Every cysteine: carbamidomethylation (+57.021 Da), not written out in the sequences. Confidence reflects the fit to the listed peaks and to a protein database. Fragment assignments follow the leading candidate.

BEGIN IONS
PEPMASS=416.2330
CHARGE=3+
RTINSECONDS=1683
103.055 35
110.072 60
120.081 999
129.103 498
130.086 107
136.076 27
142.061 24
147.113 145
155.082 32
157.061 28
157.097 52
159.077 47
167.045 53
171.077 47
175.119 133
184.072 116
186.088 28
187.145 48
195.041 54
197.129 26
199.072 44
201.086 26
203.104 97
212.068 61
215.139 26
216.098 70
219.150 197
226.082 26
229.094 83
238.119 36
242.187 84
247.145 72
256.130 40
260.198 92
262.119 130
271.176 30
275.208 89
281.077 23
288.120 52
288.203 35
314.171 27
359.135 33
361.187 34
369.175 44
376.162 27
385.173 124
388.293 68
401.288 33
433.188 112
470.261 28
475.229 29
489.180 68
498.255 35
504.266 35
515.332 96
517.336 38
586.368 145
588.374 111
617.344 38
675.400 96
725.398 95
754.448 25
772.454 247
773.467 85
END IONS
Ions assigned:
147.113  y(1)
275.208  y(2)
388.293  y(3)
517.336  y(4)
588.374  y(5)
675.400  y(6)
772.454  y(7)
247.145  b(2)
361.187  b(3)
475.229  b(4)
129.103  y(1)-H2O
130.086  y(1)-NH3
754.448  y(7)-H2O
219.150  a(2)
159.077  internal-SA
201.086  internal-AE
229.094  internal-NN
238.119  internal-PSA-H2O
242.187  internal-LK
256.130  internal-PSA
262.119  internal-FN
288.120  internal-SAE
314.171  internal-AEL
376.162  internal-FNN
385.173  internal-PSAE
498.255  internal-PSAEL
120.081  F immonium
Sequences that fit: {"VFNNPSAELKK": "99%"}
Molecular formula: C56H91N15O17 | Mass error: +4.4 ppm | Backbone bonds with an ion: 9 of 10 | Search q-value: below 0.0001 | Protein: Leucine Rich Repeat protein (FUT82_15790, A0A0B7H2V0) | Neutral mass: 1245.677 Da

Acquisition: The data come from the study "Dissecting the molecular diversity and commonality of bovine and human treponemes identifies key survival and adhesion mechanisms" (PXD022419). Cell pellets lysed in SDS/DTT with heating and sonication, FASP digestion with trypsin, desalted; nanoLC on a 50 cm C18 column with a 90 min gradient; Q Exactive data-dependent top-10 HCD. Recorded for this sample: material: cell pellet. Peptides were produced with trypsin as the protease. Run on Q Exactive.